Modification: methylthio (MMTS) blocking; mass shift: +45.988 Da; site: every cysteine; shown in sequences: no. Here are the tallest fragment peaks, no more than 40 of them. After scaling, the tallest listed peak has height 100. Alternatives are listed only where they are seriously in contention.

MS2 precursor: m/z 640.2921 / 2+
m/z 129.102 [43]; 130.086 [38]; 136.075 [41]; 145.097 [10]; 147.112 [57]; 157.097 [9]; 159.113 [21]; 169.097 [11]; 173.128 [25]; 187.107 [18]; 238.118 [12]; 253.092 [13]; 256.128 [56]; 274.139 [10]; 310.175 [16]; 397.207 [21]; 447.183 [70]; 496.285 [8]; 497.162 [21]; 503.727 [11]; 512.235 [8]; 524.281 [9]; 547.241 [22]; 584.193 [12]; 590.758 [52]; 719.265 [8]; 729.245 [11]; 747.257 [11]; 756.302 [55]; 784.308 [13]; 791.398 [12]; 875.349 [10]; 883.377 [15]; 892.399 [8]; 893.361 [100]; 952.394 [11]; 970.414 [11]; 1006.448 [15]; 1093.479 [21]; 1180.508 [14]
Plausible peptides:
1. VSSIHDEDSYK - 99%
Calculated mass: 1278.5728 Da | Precursor error: -2.5 ppm | Backbone bonds with an ion: 9 of 10 | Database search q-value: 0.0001 | Precursor neutral mass: 1278.570 Da
Explained peaks: y1 +K (147.112); y2 +Y (310.175); y3 +S (397.207); y4 +D (512.235); y6 +DE (756.302); y7 +H (893.361); y7++ (447.183); y8 +I (1006.448); y8++ (503.727); y9 +S (1093.479); y9++ (547.241); y10 +S (1180.508); y10++ (590.758); b2 +VS (187.107); b3 +S (274.139); b5 +IH (524.281); b8 +DED (883.377); b9 +S (970.414); y1-H2O (129.102); y1-NH3 (130.086); y7-H2O (875.349); b2-H2O (169.097); b3-H2O (256.128); b9-H2O (952.394); a2 (159.113); a5 (496.285); int(HD) (253.092); int(HDED) (497.162); Imm-Y (136.075)

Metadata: The specimen is from Marchantia polymorpha. The proteins underwent trypsin digestion. Setup: Orbitrap Exploris 480, HCD.